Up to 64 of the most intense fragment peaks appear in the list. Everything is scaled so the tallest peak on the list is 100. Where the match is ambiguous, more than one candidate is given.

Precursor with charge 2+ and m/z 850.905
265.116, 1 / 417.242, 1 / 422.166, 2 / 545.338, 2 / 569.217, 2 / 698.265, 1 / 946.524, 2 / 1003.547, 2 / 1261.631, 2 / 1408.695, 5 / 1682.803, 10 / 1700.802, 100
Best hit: EYFEEGSSNIKIER
Match confidence: 99%
Modified residues: none
Elemental formula: C74H113N19O27
Monoisotopic mass: 1699.8053 Da
Bonds covered: 7 of 13
Neutral mass: 1699.795 Da
Peak labels:
- a2, 265.116
- y3, 417.242
- b3-H2O, 422.166
- y4, 545.338
- b4, 569.217
- b5, 698.265
- y8, 946.524
- y9, 1003.547
- y11, 1261.631
- y12, 1408.695
- precursor, 1700.802

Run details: Digested with trypsin.